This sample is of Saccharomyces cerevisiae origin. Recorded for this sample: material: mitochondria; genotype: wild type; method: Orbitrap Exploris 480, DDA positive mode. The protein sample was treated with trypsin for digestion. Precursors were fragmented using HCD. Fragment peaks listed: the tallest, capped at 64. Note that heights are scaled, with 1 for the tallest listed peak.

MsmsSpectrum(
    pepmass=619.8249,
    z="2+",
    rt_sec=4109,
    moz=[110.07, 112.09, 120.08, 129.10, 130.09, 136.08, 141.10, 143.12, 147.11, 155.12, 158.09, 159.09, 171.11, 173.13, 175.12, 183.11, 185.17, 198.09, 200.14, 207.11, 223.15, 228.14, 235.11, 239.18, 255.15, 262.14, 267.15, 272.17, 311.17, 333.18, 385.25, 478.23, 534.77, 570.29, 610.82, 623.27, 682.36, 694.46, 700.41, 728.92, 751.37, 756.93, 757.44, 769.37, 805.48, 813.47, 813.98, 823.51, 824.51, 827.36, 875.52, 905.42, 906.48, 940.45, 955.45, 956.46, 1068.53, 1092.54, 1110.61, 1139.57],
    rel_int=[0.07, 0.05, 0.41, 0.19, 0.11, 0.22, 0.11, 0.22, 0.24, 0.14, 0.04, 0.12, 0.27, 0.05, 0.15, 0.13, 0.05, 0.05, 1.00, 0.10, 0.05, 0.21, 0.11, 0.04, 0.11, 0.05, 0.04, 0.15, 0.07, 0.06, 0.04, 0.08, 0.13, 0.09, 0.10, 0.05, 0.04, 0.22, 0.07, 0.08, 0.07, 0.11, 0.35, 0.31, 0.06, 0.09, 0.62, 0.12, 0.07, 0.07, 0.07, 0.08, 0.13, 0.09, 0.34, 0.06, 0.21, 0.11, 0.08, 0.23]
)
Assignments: 147.11 = y1, 262.14 = y2, 333.18 = y3, 769.37 = y7, 955.45 = y8, 478.23 = y8^2+, 1068.53 = y9, 534.77 = y9^2+, 1139.57 = y10, 570.29 = y10^2+, 171.11 = b2, 906.48 = b8, 1092.54 = b10, 129.10 = y1-18, 130.09 = y1-17, 751.37 = y7-18, 143.12 = a2, 610.82 = prec-18^2+, 159.09 = imm. W
Top hit: VALWSVLDADK, carrying a sodium ion in place of a proton (+21.982 Da) at an undetermined site
Estimated confidence: 90%
From protein: D-lactate dehydrogenase [cytochrome] 1, mitochondrial (DLD1, P32891)
Position in protein: 438-448
Protein's organism: Saccharomyces cerevisiae